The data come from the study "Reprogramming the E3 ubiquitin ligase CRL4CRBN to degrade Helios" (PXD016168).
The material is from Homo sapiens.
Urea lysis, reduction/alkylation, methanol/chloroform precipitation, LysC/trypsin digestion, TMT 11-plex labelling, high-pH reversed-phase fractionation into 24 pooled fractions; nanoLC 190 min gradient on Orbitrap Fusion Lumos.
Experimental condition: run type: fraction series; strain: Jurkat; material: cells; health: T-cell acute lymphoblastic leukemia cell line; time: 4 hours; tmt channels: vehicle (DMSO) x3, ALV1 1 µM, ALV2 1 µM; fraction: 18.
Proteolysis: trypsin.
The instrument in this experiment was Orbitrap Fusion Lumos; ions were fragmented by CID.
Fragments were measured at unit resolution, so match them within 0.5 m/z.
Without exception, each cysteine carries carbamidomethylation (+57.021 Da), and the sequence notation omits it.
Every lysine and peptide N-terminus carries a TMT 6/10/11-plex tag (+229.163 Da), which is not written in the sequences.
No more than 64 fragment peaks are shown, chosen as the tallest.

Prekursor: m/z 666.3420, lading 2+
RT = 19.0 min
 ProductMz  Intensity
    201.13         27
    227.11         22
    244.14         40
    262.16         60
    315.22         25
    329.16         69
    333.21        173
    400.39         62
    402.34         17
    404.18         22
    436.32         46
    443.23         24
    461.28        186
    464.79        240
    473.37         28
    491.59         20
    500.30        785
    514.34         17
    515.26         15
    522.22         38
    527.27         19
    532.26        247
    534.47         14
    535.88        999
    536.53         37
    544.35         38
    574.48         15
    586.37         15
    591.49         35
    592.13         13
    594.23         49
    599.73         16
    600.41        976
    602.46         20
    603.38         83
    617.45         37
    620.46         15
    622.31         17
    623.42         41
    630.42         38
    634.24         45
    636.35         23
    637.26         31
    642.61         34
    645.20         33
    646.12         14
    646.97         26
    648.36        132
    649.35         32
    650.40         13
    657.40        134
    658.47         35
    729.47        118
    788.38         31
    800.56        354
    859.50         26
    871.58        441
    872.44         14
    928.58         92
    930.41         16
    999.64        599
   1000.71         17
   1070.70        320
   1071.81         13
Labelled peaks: y2 +EN (262.16), y3 +A (333.21), y4 +A (404.18), y5 +G (461.28), y6 +A (532.26), y7 +A (603.38), y9 +NA (788.38), y10 +A (859.50), b2 +TA (402.34), b3 +A (473.37), b4 +A (544.35), b5 +N (658.47), b6 +A (729.47), b7 +A (800.56), b8 +A (871.58), b9 +G (928.58), b10 +A (999.64), b11 +A (1070.70), y2-H2O (244.14), y3-H2O (315.22), y5-H2O (443.23), a5 (630.42), b8 isotope (872.44), b10 isotope (1000.71), b11 isotope (1071.81)
Possible peptides:
  TAAANAAAGAAEN, probability 0.99
PTMs: only the fixed ones
Formula: C51[13C]4H91N16[15N]O21
Calculated mass: 1330.6680 Da
Share of listed intensity explained: 42%
Cleavages seen: 10 of 12
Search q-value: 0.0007
Organism: Homo sapiens
Measured neutral mass: 1330.669 Da
Peptide ends: one end was not made by the enzyme